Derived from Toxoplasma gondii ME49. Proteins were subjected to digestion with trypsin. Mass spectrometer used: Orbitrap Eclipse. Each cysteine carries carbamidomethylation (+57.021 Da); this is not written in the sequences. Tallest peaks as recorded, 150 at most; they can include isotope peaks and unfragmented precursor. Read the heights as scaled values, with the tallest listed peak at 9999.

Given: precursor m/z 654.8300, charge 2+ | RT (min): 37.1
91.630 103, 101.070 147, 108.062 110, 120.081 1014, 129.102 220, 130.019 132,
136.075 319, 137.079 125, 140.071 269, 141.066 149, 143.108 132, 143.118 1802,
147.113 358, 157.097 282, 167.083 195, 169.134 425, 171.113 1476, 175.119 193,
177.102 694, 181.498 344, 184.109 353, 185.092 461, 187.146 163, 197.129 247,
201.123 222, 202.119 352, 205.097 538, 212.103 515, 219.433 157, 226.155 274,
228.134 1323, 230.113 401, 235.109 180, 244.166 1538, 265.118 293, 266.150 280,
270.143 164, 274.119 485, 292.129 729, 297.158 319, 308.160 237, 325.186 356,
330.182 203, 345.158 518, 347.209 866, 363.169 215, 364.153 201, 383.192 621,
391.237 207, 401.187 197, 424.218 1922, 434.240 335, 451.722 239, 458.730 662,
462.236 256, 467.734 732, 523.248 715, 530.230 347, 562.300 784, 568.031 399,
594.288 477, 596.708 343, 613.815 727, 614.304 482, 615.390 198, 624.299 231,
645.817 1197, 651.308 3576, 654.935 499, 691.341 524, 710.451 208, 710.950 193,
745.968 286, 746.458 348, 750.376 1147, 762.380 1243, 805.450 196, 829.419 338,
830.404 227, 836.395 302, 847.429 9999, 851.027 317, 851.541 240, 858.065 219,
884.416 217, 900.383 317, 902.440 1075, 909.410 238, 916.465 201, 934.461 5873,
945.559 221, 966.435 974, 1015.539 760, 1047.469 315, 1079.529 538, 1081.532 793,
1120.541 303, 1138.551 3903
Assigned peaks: 175.119 y1 +R | 523.248 y5 | 594.288 y6 +A | 651.308 y7 +G | 750.376 y8 +V | 847.429 y9 +P | 424.218 y9(2+) | 934.461 y10 +S | 467.734 y10(2+) | 1081.532 y11 +F | 1138.551 y12 +G | 171.113 b2 +AV | 228.134 b3 +G | 462.236 b5 +FS | 829.419 y9-H2O | 830.404 y9-NH3 | 458.730 y10-H2O(2+) | 1120.541 y12-H2O | 143.118 a2 | 434.240 a5 | 129.102 VG-CO internal | 157.097 VG internal | 167.083 SP-H2O internal | 169.134 PV-CO internal | 177.102 GF-CO internal | 185.092 SP internal | 197.129 PV internal | 205.097 GF internal | 235.109 FS internal | 274.119 GFS-H2O internal | 292.129 GFS internal | 325.186 PVGA internal | 120.081 imm F
Call: AVGFSPVGASSSSR, 99%
Mods: none | Elemental formula: C55H89N17O20 | Mass error: -1.2 ppm | Matched intensity: 63% | Protein: Transcription initiation factor TFIID complex subunit TAF6 (TAF6, S8GV22) | Protein's organism: Toxoplasma gondii | Neutral mass: 1307.645 Da
Looks chimeric with: QTLGM[+15.9949]AEGNFPK [z=2] - 147.113 y1 | 230.113 b2 | 244.166 y2 | 391.237 y3 | 562.300 y5 | 691.341 y6 | 762.380 y7 | 909.410 y8 | 966.435 y9 | 1079.529 y10